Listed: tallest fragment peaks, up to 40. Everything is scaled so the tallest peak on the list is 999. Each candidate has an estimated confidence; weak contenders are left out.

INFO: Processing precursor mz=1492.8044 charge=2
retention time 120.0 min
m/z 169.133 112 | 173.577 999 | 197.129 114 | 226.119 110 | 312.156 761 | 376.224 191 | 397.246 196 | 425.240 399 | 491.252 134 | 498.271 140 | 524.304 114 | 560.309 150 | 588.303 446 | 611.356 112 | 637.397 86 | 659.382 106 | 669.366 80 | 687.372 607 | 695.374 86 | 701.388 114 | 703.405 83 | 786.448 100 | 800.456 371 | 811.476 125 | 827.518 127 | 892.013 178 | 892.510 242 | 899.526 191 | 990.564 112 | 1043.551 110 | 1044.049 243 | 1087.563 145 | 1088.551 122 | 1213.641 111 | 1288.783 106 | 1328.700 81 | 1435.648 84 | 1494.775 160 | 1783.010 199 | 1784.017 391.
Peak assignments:
mz,ion
827.518,y7
990.564,y8
1783.010,y16
892.013,y16²⁺
1043.551,y19²⁺
524.304,b5
637.397,b6
800.456,b7
899.526,b8
786.448,y14-NH3²⁺
892.510,y16²⁺ 13C
1044.049,y19²⁺ 13C
1784.017,y16 13C
Sequences that fit:
1) IVPVDIYVPGC(+45.99)PPTAEALLYGILQLQR [0.90]
Chemical formula: C138H222N32O37S2
Error: +0.9 ppm
Bonds covered: 7 of 26
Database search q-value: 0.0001
Protein match: NADH dehydrogenase [ubiquinone] iron-sulfur protein 7, mitochondrial (Ndufs7, Q9DC70)
Location: 184-210
Order taken from the database: I1-D5, P9-C11, P12-L19, G21-R27

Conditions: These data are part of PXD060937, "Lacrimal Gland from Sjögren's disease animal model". The sample derives from Mus musculus. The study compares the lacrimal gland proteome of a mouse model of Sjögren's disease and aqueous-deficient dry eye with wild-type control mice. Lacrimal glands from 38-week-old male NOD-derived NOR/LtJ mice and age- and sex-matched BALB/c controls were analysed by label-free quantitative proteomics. Conditions of this sample: material: lacrimal gland; strain: NOR/LtJ (NOD-derived); health: Sjögren's disease model (dry eye); time: 38 weeks of age; extract: urea lysate, S-Trap tryptic digest. Proteins were cut into peptides with trypsin. Setup: Orbitrap Fusion ETD, HCD.